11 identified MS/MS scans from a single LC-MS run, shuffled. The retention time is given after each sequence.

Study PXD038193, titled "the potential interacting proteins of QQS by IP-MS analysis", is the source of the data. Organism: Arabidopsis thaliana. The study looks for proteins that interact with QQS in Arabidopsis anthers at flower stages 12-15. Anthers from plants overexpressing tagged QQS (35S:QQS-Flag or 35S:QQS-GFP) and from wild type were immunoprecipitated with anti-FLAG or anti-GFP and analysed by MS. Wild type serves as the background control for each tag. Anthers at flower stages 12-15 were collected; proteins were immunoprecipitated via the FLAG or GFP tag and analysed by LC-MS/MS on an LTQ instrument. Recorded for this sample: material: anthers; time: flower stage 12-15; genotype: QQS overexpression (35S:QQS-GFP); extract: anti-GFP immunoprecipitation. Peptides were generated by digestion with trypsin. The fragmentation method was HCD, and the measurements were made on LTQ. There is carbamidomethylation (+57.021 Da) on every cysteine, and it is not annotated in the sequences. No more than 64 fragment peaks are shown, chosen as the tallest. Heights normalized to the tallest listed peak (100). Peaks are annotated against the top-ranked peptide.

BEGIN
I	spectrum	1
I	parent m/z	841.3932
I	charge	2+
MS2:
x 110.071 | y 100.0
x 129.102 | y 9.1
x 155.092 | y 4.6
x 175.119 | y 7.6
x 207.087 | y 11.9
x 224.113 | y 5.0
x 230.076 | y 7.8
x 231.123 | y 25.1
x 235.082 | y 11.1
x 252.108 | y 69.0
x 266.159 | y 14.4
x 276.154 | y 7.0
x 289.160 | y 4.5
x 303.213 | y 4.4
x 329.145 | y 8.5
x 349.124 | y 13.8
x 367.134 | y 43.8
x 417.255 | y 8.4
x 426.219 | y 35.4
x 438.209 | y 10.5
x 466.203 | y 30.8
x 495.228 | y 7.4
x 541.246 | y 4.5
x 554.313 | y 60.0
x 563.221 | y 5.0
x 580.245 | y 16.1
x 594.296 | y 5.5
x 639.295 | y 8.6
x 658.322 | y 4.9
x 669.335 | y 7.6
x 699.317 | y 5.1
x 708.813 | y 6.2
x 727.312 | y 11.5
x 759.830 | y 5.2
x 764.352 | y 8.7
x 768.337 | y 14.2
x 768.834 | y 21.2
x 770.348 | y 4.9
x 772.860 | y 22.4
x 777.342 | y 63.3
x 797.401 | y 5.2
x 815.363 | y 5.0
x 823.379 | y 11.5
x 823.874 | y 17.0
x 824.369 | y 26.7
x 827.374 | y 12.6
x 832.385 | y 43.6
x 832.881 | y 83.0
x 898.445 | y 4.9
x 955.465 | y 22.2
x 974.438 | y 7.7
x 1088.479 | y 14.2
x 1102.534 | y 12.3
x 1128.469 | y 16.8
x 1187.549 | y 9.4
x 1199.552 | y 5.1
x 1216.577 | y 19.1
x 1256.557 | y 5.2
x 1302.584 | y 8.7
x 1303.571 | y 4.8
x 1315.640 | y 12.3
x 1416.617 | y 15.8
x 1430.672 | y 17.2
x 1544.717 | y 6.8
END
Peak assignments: 303.213 -> y_2, 417.255 -> y_3, 554.313 -> y_4, 669.335 -> y_5, 797.401 -> y_6, 898.445 -> y_7, 955.465 -> y_8, 1102.534 -> y_9, 1216.577 -> y_10, 1315.640 -> y_11, 658.322 -> y_11^2, 1430.672 -> y_12, 1544.717 -> y_13, 772.860 -> y_13^2, 252.108 -> b_2, 367.134 -> b_3, 466.203 -> b_4, 580.245 -> b_5, 727.312 -> b_6, 1128.469 -> b_10, 768.337 -> b_13^2, 129.102 -> y_1-18, 1199.552 -> y_10-17, 764.352 -> y_13-17^2, 235.082 -> b_2-17, 349.124 -> b_3-18, 563.221 -> b_5-17, 759.830 -> b_13-17^2, 224.113 -> a_2, 438.209 -> a_4, 699.317 -> a_6, 832.385 -> parent-18^2, 832.881 -> parent-17^2, 230.076 -> internal ND, 329.145 -> internal NDV, 110.071 -> imm(H), 768.834 -> b_13^2 isotope
Shortlist:
1. HNDVNFGTQDHNRK	99%
RT (min): 7.9

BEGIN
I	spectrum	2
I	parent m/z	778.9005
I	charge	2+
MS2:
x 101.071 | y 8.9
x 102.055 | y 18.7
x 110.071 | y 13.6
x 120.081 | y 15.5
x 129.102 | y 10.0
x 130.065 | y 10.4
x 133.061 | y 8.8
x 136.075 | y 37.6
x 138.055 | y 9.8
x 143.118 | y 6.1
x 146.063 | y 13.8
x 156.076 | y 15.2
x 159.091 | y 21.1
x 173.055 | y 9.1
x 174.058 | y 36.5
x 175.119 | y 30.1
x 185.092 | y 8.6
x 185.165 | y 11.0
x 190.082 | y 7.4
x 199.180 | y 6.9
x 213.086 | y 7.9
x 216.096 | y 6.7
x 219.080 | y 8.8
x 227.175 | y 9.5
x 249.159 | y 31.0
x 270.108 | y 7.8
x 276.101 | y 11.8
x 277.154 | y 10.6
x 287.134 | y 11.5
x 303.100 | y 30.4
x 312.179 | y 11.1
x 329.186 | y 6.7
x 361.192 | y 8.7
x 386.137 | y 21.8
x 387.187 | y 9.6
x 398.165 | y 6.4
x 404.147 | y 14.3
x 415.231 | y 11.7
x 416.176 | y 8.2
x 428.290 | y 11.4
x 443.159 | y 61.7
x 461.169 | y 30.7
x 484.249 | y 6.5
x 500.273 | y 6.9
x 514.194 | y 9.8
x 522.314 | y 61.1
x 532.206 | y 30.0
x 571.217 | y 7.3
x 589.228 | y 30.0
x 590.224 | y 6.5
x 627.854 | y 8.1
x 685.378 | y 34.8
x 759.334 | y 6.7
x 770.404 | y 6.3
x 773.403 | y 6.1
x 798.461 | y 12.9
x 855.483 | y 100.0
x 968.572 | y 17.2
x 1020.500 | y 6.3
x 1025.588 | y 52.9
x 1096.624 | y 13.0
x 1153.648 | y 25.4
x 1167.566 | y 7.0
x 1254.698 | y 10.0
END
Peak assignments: 175.119 -> y_1, 312.179 -> y_2, 522.314 -> y_4, 685.378 -> y_5, 798.461 -> y_6, 855.483 -> y_7, 968.572 -> y_8, 1025.588 -> y_9, 1096.624 -> y_10, 1153.648 -> y_11, 1254.698 -> y_12, 627.854 -> y_12^2, 174.058 -> b_1, 303.100 -> b_2, 404.147 -> b_3, 461.169 -> b_4, 532.206 -> b_5, 589.228 -> b_6, 759.334 -> b_8, 386.137 -> b_3-18, 443.159 -> b_4-18, 514.194 -> b_5-18, 571.217 -> b_6-18, 146.063 -> a_1, 249.159 -> internal LY-28, 277.154 -> internal LY, 287.134 -> internal TGAG, 102.055 -> imm(E), 110.071 -> imm(H), 136.075 -> imm(Y)
Shortlist:
1. [Acetyl]-METGAGIGLYPLHR	99%
RT (min): 46.4

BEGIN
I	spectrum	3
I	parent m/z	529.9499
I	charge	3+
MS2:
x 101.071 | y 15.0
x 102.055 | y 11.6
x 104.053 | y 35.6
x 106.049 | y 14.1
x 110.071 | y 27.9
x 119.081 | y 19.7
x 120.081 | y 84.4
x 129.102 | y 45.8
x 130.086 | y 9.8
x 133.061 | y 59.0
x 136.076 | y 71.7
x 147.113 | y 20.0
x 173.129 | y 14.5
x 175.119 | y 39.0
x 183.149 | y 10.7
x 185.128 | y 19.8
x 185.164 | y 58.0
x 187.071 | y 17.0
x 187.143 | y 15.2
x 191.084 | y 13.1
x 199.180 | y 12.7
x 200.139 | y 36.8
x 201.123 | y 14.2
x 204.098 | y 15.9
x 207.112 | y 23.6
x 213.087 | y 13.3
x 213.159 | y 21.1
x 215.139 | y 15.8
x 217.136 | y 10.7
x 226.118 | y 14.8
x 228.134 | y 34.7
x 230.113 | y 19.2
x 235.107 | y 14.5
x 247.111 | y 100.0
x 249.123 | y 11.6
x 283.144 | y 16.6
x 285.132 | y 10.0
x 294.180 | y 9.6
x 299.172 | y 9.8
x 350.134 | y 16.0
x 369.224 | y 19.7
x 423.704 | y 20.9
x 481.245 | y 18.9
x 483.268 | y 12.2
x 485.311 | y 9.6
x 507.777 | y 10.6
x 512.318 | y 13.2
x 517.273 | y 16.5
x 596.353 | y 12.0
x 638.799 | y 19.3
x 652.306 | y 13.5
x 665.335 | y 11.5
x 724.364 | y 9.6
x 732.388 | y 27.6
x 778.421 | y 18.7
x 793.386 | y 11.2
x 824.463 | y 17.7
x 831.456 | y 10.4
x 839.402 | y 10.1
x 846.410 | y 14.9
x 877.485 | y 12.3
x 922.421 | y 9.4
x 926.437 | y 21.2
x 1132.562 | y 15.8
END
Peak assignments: 175.119 -> y_1, 517.273 -> y_4, 793.386 -> y_6, 922.421 -> y_7, 1132.562 -> y_9, 213.159 -> b_2, 185.164 -> a_2, 101.071 -> imm(Q), 102.055 -> imm(E), 120.081 -> imm(F)
Shortlist:
1. IVDKPIEFEQVDR	90%
RT (min): 28.3

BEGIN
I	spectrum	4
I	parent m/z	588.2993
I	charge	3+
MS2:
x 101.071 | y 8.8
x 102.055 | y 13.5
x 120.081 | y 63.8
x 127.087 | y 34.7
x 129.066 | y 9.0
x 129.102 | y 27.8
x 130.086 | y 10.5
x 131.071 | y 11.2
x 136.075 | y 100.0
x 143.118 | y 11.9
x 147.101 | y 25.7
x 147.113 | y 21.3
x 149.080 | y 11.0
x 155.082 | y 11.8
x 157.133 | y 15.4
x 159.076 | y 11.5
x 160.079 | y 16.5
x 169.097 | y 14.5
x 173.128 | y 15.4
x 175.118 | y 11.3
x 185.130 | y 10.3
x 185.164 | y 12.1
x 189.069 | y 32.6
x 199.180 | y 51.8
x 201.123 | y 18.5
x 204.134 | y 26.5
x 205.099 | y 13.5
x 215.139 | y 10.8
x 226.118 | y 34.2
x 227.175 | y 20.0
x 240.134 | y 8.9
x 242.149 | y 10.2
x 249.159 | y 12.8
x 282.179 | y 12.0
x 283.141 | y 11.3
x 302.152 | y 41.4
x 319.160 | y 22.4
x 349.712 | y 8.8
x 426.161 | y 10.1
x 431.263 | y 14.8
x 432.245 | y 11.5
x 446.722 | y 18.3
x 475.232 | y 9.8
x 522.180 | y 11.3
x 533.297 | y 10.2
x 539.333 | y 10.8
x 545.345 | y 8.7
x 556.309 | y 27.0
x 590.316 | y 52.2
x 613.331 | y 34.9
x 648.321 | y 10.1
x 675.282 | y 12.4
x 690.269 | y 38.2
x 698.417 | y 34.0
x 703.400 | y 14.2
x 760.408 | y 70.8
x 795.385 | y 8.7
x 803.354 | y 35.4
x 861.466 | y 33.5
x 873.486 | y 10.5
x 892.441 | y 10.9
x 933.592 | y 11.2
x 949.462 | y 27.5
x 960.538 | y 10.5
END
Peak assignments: 147.113 -> y_1, 204.134 -> y_2, 319.160 -> y_3, 432.245 -> y_4, 533.297 -> y_5, 590.316 -> y_6, 703.400 -> y_7, 760.408 -> y_8, 861.466 -> y_9, 960.538 -> y_10, 129.066 -> b_2, 522.180 -> b_5, 690.269 -> b_7, 803.354 -> b_8, 129.102 -> y_1-18, 130.086 -> y_1-17, 101.071 -> a_2, 282.179 -> internal PAI, 136.075 -> imm(Y)
Shortlist:
1. AGYDDPAIVTGIGTIDGK	99%
RT (min): 43.3

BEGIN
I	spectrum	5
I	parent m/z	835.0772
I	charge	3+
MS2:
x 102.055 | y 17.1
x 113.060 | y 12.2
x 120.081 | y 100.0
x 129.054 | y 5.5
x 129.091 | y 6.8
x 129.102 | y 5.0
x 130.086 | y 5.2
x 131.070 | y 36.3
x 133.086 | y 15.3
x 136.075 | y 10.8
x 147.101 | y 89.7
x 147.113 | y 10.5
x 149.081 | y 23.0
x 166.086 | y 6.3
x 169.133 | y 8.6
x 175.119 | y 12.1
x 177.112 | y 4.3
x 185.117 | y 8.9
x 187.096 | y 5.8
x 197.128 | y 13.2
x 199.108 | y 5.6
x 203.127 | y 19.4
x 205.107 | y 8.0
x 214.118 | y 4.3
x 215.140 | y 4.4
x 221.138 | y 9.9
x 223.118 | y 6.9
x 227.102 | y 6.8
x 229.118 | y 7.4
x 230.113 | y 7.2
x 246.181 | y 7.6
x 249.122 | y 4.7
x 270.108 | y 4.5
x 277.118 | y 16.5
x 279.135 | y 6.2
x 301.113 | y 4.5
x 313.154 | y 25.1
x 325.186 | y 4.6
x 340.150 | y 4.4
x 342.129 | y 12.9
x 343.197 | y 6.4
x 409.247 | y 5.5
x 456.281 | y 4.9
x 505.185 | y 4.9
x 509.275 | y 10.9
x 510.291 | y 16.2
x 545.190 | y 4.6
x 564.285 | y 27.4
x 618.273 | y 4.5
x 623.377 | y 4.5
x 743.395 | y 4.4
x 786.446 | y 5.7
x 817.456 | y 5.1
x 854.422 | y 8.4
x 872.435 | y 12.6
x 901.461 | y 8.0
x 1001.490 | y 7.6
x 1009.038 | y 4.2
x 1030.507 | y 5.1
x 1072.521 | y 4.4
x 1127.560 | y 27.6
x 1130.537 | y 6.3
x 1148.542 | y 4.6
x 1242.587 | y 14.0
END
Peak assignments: 147.113 -> y_1, 246.181 -> y_2, 409.247 -> y_3, 510.291 -> y_4, 623.377 -> y_5, 786.446 -> y_6, 901.461 -> y_7, 1030.507 -> y_8, 1127.560 -> y_9, 564.285 -> y_9^2, 1242.587 -> y_10, 230.113 -> b_2, 343.197 -> b_3, 456.281 -> b_4, 743.395 -> b_7, 872.435 -> b_8, 1148.542 -> b_10, 129.102 -> y_1-18, 130.086 -> y_1-17, 325.186 -> b_3-18, 854.422 -> b_8-18, 1001.490 -> b_9-18, 1130.537 -> b_10-18, 197.128 -> internal TL-18, 199.108 -> internal PE-28, 215.140 -> internal TL, 227.102 -> internal PE, 229.118 -> internal ID, 249.122 -> internal EF-28, 277.118 -> internal EF, 342.129 -> internal DPE, 618.273 -> internal PEDYI, 102.055 -> imm(E), 120.081 -> imm(F), 136.075 -> imm(Y)
Shortlist:
1. QTLLGTEEFEIDPEDYITYVK	99%
RT (min): 53.5

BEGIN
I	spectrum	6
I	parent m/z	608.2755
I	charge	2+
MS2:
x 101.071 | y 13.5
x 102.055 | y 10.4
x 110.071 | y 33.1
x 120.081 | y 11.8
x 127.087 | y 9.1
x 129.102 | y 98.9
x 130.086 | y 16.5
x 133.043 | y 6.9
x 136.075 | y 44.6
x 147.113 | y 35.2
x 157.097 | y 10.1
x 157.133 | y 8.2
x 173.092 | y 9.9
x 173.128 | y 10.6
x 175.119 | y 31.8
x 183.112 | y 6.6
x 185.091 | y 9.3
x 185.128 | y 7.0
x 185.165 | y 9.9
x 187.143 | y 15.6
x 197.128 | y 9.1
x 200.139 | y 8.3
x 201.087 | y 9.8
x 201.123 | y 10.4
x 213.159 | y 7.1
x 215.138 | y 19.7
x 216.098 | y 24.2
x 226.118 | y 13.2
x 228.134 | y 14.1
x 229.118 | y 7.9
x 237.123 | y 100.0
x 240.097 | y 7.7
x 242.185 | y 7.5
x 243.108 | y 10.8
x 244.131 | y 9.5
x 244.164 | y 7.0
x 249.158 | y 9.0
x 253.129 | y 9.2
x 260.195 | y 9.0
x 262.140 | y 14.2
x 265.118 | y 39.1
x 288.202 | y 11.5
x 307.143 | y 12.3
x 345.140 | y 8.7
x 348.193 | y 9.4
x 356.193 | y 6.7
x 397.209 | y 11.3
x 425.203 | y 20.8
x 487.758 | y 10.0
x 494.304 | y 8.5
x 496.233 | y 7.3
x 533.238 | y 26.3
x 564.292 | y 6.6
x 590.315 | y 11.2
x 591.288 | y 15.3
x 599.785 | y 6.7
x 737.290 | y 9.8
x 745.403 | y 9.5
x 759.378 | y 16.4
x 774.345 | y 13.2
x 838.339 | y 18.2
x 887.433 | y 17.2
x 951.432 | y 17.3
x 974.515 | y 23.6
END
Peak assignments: 147.113 -> y_1, 307.143 -> y_2, 533.238 -> y_4, 737.290 -> y_6, 838.339 -> y_7, 951.432 -> y_8, 265.118 -> b_2, 129.102 -> y_1-18, 130.086 -> y_1-17, 774.345 -> y_7-64, 887.433 -> y_8-64, 237.123 -> a_2, 102.055 -> imm(E), 133.043 -> imm(C(cam)), 136.075 -> imm(Y)
Shortlist:
1. TYLTGM[Oxidation]PECK	99%
RT (min): 14.9

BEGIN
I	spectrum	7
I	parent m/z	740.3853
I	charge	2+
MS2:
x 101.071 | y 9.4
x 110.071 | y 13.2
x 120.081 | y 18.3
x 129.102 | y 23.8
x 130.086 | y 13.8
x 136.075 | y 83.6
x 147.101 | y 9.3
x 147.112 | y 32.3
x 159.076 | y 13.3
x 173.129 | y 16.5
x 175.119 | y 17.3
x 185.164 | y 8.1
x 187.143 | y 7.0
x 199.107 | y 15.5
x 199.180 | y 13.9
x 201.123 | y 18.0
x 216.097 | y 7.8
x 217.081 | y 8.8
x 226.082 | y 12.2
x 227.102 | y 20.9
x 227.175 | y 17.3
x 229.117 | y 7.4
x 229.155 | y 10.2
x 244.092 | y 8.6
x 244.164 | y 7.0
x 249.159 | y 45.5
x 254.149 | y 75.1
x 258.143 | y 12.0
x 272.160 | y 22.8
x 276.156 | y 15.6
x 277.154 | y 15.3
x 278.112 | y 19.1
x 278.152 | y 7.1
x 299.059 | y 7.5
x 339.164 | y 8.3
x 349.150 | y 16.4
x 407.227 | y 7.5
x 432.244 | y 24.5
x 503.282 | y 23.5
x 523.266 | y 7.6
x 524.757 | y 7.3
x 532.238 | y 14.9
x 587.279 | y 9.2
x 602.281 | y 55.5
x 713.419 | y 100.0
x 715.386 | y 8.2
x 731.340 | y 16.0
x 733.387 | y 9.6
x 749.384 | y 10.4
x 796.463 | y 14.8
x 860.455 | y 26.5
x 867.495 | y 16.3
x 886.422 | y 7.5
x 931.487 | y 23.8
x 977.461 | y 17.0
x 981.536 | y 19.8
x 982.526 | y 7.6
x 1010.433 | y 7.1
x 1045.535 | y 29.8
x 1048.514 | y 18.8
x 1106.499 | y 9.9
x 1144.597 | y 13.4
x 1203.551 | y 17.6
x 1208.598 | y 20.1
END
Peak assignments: 147.112 -> y_1, 276.156 -> y_2, 432.244 -> y_4, 503.282 -> y_5, 713.419 -> y_7, 860.455 -> y_8, 931.487 -> y_9, 1045.535 -> y_10, 523.266 -> y_10^2, 1208.598 -> y_11, 159.076 -> b_2, 272.160 -> b_3, 1048.514 -> b_10, 129.102 -> y_1-18, 130.086 -> y_1-17, 258.143 -> y_2-18, 867.495 -> y_9-64, 981.536 -> y_10-64, 1144.597 -> y_11-64, 254.149 -> b_3-18, 532.238 -> b_5-17, 244.164 -> a_3, 173.129 -> internal SI-28, 201.123 -> internal SI, 229.117 -> internal VE, 249.159 -> internal IY-28, 277.154 -> internal IY, 278.112 -> internal YN, 349.150 -> internal YNA, 136.075 -> imm(Y)
Shortlist:
1. ASIYNAM[Oxidation]PLAGVEK	90%
RT (min): 31.3

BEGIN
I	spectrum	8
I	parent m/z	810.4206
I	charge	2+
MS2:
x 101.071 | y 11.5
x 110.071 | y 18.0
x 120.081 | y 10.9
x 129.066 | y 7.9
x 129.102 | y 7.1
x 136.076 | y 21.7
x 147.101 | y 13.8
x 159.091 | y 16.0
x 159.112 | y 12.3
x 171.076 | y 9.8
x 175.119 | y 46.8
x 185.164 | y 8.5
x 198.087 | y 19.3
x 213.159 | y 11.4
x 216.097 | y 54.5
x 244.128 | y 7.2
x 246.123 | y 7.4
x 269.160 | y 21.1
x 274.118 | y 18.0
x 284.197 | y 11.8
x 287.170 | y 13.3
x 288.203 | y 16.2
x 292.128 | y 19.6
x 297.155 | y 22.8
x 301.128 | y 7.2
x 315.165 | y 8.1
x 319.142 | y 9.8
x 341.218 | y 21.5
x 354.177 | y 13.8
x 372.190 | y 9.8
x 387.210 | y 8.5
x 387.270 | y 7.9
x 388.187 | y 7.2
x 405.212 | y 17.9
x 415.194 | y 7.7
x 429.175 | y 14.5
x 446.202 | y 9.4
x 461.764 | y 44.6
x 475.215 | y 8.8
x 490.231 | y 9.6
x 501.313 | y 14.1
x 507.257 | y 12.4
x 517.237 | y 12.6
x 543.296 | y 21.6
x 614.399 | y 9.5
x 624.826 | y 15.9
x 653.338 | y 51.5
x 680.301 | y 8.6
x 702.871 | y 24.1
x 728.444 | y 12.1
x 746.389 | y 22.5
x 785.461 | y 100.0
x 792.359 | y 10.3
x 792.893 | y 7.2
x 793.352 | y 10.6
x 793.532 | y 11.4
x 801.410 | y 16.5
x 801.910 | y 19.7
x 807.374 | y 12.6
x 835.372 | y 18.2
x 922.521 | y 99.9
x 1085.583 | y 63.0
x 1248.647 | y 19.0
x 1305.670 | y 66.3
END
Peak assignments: 175.119 -> y_1, 288.203 -> y_2, 387.270 -> y_3, 501.313 -> y_4, 614.399 -> y_5, 728.444 -> y_6, 785.461 -> y_7, 922.521 -> y_8, 461.764 -> y_8^2, 1085.583 -> y_9, 543.296 -> y_9^2, 1248.647 -> y_10, 624.826 -> y_10^2, 1305.670 -> y_11, 653.338 -> y_11^2, 702.871 -> y_12^2, 746.389 -> y_13^2, 129.066 -> b_2, 216.097 -> b_3, 315.165 -> b_4, 372.190 -> b_5, 835.372 -> b_8, 198.087 -> b_3-18, 297.155 -> b_4-18, 354.177 -> b_5-18, 517.237 -> b_6-18, 680.301 -> b_7-18, 101.071 -> a_2, 287.170 -> a_4, 807.374 -> a_8, 801.410 -> parent-18^2, 801.910 -> parent-17^2, 185.164 -> internal VL-28, 213.159 -> internal VL, 244.128 -> internal SVG, 301.128 -> internal YH, 110.071 -> imm(H), 136.076 -> imm(Y)
Shortlist:
1. GASVGYYHGNLNVLR	99%
RT (min): 31.9

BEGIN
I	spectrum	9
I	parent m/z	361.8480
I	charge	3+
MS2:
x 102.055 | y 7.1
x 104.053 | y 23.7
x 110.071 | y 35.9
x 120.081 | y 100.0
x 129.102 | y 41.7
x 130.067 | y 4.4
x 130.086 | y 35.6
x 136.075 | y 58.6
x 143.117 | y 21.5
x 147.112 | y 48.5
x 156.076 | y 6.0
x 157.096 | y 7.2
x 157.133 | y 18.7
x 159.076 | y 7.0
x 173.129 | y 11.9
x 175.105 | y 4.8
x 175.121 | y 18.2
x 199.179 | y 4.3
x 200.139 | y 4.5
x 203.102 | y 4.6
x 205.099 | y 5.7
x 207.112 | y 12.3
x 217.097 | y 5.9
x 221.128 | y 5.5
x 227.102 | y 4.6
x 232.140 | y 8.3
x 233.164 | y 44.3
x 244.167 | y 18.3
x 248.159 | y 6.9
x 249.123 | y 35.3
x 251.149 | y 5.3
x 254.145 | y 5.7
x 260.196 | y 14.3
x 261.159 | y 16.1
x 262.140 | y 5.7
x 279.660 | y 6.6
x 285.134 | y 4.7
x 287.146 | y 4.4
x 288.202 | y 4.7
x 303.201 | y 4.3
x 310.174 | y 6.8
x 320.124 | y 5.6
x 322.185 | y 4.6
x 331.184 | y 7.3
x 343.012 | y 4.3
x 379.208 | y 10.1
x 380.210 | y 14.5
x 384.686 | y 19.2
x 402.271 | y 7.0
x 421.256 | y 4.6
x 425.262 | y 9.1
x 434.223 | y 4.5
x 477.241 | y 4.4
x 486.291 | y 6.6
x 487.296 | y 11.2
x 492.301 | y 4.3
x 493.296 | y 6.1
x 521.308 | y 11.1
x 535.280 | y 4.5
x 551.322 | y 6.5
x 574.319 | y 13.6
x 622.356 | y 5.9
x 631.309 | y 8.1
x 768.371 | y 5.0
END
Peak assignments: 147.112 -> y_1, 248.159 -> y_2, 631.309 -> y_5, 768.371 -> y_6, 384.686 -> y_6^2, 129.102 -> y_1-18, 130.086 -> y_1-17, 322.185 -> internal ALH, 379.208 -> internal ALHG, 104.053 -> imm(M), 110.071 -> imm(H), 136.075 -> imm(Y)
Shortlist:
1. MALHGYYTK	95%
RT (min): 16.1

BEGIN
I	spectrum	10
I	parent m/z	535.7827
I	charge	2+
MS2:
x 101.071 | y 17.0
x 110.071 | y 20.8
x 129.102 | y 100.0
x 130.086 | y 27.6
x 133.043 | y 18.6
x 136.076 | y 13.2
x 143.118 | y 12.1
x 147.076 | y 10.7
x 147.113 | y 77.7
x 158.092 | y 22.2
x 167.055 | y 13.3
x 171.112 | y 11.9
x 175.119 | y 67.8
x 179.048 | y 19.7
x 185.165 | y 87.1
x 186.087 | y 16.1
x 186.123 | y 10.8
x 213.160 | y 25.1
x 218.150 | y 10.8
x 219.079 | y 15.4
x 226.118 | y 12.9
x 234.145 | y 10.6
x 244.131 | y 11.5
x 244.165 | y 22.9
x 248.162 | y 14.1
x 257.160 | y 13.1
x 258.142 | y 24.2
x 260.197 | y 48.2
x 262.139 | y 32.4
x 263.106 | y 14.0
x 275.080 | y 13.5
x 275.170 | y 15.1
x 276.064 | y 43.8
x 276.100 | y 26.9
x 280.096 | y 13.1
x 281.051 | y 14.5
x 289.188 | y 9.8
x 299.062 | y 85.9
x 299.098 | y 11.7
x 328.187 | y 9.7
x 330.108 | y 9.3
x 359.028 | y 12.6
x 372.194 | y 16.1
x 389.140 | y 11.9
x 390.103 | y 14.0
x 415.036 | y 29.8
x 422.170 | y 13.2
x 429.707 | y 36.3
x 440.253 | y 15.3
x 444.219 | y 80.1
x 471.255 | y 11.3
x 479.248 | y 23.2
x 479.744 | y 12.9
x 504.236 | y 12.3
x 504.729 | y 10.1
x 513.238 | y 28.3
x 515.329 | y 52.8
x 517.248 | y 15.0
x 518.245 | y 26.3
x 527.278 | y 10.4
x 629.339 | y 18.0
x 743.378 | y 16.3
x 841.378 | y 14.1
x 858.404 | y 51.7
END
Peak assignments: 175.119 -> y_1, 444.219 -> y_4, 629.339 -> y_6, 743.378 -> y_7, 372.194 -> y_7^2, 858.404 -> y_8, 429.707 -> y_8^2, 213.160 -> b_2, 328.187 -> b_3, 158.092 -> y_1-17, 841.378 -> y_8-17, 185.165 -> a_2
Shortlist:
1. LVDNGKPGDR	99%
RT (min): 7.1

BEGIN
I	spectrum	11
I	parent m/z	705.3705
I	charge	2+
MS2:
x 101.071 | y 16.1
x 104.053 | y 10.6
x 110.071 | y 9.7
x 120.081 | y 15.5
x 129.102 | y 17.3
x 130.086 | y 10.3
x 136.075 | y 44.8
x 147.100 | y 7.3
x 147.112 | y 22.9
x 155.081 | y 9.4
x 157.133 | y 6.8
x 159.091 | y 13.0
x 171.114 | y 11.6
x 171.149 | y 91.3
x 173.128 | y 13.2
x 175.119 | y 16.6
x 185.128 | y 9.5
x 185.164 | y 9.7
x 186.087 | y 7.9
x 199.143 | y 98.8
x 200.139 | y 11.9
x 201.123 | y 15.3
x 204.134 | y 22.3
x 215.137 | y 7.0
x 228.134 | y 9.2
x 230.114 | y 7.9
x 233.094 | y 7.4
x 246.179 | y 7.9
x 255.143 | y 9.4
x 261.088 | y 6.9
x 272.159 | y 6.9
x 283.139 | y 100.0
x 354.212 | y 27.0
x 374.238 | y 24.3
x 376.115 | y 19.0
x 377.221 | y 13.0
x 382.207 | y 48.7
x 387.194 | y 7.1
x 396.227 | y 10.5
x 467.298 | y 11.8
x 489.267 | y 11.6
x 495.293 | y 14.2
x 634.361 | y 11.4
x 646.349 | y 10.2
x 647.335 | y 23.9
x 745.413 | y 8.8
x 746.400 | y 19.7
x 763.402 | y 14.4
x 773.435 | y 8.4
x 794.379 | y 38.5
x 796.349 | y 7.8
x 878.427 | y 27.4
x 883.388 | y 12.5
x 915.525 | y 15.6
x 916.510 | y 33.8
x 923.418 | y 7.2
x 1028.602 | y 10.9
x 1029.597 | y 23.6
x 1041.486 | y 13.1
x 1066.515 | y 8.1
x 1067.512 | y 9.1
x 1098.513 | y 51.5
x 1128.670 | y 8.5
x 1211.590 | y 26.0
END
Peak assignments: 147.112 -> y_1, 246.179 -> y_2, 377.221 -> y_3, 634.361 -> y_6, 763.402 -> y_7, 382.207 -> y_7^2, 878.427 -> y_8, 1041.486 -> y_9, 1098.513 -> y_10, 1211.590 -> y_11, 199.143 -> b_2, 647.335 -> b_6, 129.102 -> y_1-18, 130.086 -> y_1-17, 171.149 -> a_2, 171.114 -> internal IG, 173.128 -> internal SI-28, 201.123 -> internal SI, 104.053 -> imm(M), 136.075 -> imm(Y)
Shortlist:
1. VVIGYDEGSIMVK	99%
RT (min): 38.3